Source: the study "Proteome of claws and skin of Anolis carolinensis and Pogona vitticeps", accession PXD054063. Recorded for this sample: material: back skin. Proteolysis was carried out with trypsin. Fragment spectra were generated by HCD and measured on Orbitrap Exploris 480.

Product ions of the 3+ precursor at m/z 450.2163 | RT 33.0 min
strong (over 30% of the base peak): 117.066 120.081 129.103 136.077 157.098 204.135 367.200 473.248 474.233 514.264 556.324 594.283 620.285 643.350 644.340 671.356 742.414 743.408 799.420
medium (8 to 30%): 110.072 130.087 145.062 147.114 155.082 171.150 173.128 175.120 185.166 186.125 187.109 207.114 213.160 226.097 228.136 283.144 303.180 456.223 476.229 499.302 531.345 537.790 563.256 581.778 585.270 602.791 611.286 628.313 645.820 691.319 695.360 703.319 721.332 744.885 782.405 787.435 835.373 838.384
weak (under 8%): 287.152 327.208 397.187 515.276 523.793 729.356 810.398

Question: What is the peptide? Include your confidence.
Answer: GSFRGDTNFYGK, probability 0.99

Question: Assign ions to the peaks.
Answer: y1 = 147.11, y2 = 204.14, y3 = 367.20, y4 = 514.26, y5 = 628.31, y6 = 729.36, y10^2+ = 602.79, b2 = 145.06, b6 = 620.29, b7 = 721.33, b8 = 835.37, y1-18 = 129.10, y1-17 = 130.09, y2-18 = 186.13, y2-17 = 187.11, y5-17 = 611.29, y10-17^2+ = 594.28, b7-18 = 703.32, a2 = 117.07, internal FRGD = 476.23, F immonium = 120.08, Y immonium = 136.08

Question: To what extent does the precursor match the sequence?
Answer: Calculated m/z: 450.2142; error: +4.7 ppm.

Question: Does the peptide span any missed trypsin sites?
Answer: The sequence shows 1: after R4.

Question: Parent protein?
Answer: Methylmalonate-semialdehyde/malonate-semialdehyde dehydrogenase [acylating], mitochondrial (ALDH6A1, G1KSG4, Anolis carolinensis), residues 495 to 506 (not unique: other genes encoding it, 1).